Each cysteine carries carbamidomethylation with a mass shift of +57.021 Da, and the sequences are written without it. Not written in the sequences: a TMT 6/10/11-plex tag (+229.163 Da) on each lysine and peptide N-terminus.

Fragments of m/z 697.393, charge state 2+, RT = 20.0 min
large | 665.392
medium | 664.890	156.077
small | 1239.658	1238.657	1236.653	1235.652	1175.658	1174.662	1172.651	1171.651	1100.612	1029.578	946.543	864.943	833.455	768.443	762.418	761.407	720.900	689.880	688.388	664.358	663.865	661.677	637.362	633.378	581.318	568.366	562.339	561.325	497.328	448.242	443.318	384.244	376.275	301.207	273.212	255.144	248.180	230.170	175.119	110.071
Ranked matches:
* AM[+15.9949]IAEAGEK (0.90)
PTMs: oxidation on M2
Chemical formula: C54[13C]8H106N12[15N]2O19S
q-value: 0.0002
Neutral mass: 1392.771 Da
Residues the ladder does not order: G7-E8
Annotated peaks: whole tag 230.170 | a1 273.212 | b1 301.207 | y1 376.275 | b2-CH4SO 384.244 | b2 448.242 | b3-CH4SO 497.328 | b3 561.325 | y3 562.339 | b4-CH4SO 568.366 | y4 633.378 | precursor-CH4SO 2+ 665.392 | precursor-H2O 2+ 688.388 | b5 761.407 | y5 762.418 | b6-CH4SO 768.443 | y6 833.455 | y7 946.543 | y8-CH4SO 1029.578

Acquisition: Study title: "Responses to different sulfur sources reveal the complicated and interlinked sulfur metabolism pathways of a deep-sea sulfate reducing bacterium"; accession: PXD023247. Sample from Oceanidesulfovibrio marinus. Sample details: run type: fraction series; strain: CS1; material: cells. Proteins were cut into peptides with trypsin. The fragmentation method was HCD, and the measurements were made on Q Exactive Plus.